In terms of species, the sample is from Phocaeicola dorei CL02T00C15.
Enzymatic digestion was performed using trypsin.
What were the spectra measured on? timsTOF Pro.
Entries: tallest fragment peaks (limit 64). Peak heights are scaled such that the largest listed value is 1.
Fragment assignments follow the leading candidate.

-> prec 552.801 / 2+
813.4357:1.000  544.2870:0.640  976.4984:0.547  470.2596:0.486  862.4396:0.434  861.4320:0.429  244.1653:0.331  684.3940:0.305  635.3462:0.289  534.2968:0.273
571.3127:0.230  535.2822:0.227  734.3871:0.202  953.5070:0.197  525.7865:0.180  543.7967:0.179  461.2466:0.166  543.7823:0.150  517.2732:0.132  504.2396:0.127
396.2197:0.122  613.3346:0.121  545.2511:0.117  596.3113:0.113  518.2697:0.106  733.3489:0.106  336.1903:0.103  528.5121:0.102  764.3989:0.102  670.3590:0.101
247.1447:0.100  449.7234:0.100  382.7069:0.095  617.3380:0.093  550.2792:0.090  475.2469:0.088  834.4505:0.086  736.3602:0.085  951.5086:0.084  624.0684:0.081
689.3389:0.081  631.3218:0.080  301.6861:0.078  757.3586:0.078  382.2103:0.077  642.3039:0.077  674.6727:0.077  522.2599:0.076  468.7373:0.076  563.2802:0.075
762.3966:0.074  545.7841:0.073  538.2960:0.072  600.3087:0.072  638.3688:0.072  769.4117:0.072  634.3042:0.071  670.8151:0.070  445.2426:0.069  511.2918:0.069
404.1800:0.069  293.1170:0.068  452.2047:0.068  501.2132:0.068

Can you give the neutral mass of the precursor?
The calculation (m/z − 1.00728) × 2 returns 1103.587 Da.

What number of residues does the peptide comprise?
Residues: 9.

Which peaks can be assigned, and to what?
y2 (244.1653), b3-NH3 (404.1800), y4 (470.2596), b4-NH3 (517.2732), b4 (534.2968), parent-H2O++ (543.7967), parent-NH3++ (544.2870), y5 (571.3127), b5-H2O (617.3380), b5 (635.3462), y6 (684.3940), y7 (813.4357), b7 (861.4320), b7 13C (862.4396), y8 (976.4984)

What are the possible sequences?
KYEITPEPK 0.99

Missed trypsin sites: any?
Yes, 1; the enzyme did not cut after K1.

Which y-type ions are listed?
y2, y4, y5, y6, y7 and y8.

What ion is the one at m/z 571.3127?
The ion at m/z 571.3127 is y5, corresponding to the last 5 residues (TPEPK), charge 1+.